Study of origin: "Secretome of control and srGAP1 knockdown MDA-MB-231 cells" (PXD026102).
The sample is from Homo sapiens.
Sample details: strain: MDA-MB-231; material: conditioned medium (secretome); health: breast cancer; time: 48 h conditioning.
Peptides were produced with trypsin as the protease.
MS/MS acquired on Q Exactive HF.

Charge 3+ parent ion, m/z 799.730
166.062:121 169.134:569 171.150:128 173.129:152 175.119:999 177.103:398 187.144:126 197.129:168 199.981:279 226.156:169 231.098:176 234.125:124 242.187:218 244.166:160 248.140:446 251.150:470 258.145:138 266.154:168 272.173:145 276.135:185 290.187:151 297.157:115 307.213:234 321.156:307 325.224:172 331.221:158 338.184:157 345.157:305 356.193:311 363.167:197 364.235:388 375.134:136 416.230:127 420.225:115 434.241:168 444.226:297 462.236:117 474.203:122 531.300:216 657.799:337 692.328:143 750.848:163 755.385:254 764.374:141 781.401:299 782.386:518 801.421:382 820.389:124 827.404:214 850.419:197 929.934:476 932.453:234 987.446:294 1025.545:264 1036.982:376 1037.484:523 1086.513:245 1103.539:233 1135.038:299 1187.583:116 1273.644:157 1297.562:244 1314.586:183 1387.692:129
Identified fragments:
y1	175.12
y2	331.22
y4	531.30
y4 2+	266.15
y10	1314.59
y10 2+	657.80
y12 2+	750.85
y15 2+	929.93
y16 2+	987.45
y17 2+	1036.98
y18 2+	1086.51
y19 2+	1135.04
b2	226.16
b3	325.22
y10-NH3	1297.56
b3-H2O	307.21
VDC(cam) internal	375.13
VVDC(cam) internal	474.20
y17 2+ iso1	1037.48
Possible sequences:
#1 KPVVDC(cam)VVSVPC(cam)FYTDAERR (prob. 0.99)
PTMs: carbamidomethylation on C6 and carbamidomethylation on C12
Formula: C104H165N29O32S2
Matched intensity: 35%
Bond coverage: 10 of 19
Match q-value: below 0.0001
Precursor neutral mass: 2396.168 Da